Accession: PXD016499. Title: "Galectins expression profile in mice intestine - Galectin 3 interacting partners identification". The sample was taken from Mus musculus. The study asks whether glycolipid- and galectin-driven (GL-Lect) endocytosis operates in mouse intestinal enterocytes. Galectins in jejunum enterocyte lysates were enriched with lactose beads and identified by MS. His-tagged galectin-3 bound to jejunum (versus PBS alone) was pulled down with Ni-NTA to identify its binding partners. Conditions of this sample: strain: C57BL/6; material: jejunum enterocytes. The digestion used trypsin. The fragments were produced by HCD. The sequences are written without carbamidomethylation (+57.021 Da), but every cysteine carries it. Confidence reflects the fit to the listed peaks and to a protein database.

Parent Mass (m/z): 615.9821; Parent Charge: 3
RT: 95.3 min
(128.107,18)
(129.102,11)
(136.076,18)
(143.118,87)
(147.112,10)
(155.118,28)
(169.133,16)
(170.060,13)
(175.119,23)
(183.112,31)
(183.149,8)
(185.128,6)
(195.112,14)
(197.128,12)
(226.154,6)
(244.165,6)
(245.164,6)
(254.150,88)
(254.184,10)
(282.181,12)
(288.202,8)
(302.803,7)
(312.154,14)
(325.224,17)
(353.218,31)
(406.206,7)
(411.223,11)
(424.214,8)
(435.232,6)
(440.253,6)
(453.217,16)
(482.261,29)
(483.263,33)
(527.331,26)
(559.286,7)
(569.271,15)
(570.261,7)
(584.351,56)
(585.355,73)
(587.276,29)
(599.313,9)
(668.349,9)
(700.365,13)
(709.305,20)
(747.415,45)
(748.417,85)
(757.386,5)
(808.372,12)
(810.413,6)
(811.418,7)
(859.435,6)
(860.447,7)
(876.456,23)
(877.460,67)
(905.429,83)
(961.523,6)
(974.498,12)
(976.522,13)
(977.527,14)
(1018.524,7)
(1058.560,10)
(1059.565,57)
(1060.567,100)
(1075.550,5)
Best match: [Acetyl]-LGPNYLQIPVNCPYR
Probability correct: 65%
Observed mass: 1844.924 Da
Explained peaks: a1 (128.107), immonium Y (136.076), y1 (175.119), a2 (185.128), b2-18 (195.112), a3 (282.181), b4-18 (406.206), b4 (424.214), y3 (435.232), y7^2 (453.217), a5 (559.286), b5-18 (569.271), b5-17 (570.261), b5 (587.276), b6 (700.365), y5 (709.305), y6 (808.372), b7-18 (810.413), y7 (905.429), y8 (1018.524)